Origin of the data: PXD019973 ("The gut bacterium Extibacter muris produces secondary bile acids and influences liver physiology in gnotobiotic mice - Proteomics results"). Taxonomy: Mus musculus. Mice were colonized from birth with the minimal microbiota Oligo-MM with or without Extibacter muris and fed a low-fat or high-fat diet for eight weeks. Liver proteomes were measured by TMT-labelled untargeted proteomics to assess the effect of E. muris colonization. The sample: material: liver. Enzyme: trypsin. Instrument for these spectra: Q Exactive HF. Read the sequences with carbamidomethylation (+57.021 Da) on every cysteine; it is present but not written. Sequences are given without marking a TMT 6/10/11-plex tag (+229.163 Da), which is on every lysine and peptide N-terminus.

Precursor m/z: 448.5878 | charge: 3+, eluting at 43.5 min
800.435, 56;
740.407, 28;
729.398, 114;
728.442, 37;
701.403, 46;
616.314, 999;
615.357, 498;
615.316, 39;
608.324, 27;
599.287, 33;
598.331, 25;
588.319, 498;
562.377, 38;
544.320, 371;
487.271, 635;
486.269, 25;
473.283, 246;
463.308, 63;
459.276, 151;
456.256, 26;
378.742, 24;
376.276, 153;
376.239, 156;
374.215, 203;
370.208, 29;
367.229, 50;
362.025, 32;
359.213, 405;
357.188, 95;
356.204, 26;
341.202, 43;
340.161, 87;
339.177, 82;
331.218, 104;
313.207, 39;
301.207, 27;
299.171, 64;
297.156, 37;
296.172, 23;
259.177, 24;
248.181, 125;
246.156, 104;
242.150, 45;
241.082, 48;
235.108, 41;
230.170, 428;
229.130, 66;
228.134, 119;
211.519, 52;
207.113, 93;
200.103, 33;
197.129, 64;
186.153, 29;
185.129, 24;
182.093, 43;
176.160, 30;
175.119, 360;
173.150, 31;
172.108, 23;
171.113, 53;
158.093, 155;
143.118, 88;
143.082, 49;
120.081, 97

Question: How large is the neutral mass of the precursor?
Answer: In daltons, 1342.742, from (m/z − 1.00728) × 3.

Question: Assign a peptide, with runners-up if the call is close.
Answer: EQEIAAVQAR
How sure: 99%

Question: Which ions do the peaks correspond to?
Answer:
| m/z | ion |
|---|---|
| 175.119 | y1 |
| 246.156 | y2 |
| 374.215 | y3 |
| 473.283 | y4 |
| 544.320 | y5 |
| 615.357 | y6 |
| 728.442 | y7 |
| 359.213 | b1 |
| 487.271 | b2 |
| 616.314 | b3 |
| 729.398 | b4 |
| 800.435 | b5 |
| 158.093 | y1-NH3 |
| 229.130 | y2-NH3 |
| 356.204 | y3-H2O |
| 357.188 | y3-NH3 |
| 456.256 | y4-NH3 |
| 598.331 | y6-NH3 |
| 599.287 | b3-NH3 |
| 331.218 | a1 |
| 459.276 | a2 |
| 588.319 | a3 |
| 701.403 | a4 |
| 143.082 | internal AA |
| 143.118 | internal AV-CO |
| 171.113 | internal AV |
| 172.108 | internal QA-CO |
| 185.129 | internal IA |
| 200.103 | internal QA |
| 228.134 | internal VQ |
| 242.150 | internal AAV |
| 299.171 | internal AVQ |
| 370.208 | internal AAVQ |
| 230.170 | intact tag |

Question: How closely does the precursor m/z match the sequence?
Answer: The calculated value is m/z 448.5875, and the resulting error is +0.6 ppm.

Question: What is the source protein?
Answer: Ribosome-binding protein 1 (Rrbp1, Q99PL5), residues 955 to 964.

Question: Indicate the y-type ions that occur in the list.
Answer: y1, y2, y3, y4, y5, y6 and y7.